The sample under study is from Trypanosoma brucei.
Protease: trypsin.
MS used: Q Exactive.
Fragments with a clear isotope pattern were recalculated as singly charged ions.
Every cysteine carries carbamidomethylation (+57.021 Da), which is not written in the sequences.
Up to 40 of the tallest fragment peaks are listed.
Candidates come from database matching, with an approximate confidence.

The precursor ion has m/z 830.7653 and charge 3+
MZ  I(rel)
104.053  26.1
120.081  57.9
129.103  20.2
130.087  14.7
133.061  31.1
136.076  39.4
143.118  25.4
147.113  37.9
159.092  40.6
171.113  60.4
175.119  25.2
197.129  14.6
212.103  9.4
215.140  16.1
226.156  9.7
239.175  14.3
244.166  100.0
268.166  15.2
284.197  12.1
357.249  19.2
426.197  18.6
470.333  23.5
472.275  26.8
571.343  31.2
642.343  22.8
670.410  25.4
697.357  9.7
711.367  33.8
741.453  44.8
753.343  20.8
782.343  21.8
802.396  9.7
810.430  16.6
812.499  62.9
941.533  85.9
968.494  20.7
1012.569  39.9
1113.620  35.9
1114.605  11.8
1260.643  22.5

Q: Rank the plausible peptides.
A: VALTDAASVASLMM[Oxidation]TAEAAVVDLPK [fairly high] or VALTDAASVASLM[Oxidation]MTAEAAVVDLPK [very low]

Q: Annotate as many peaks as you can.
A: [(244.166, "y2"), (941.533, "y9"), (812.499, "y8"), (171.113, "b2"), (741.453, "y7"), (1012.569, "y10"), (147.113, "y1"), (1113.620, "y11"), (711.367, "b8-H2O"), (571.343, "y5"), (472.275, "y4"), (104.053, "Imm-M"), (143.118, "a2"), (670.410, "y6"), (642.343, "b7"), (1260.643, "y12"), (968.494, "b11-H2O"), (129.103, "y1-H2O"), (357.249, "y3"), (810.430, "b9-H2O"), (215.140, "internal LT"), (130.087, "y1-NH3"), (197.129, "internal LT-H2O"), (284.197, "b3"), (226.156, "y2-H2O")]

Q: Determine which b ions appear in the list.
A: b2, b3 and b7.

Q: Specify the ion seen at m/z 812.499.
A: Identity of m/z 812.499: y8 - the last 8 residues (AAVVDLPK), charge 1+.

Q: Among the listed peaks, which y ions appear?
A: y1, y2, y3, y4, y5, y6, y7, y8, y9, y10, y11 and y12.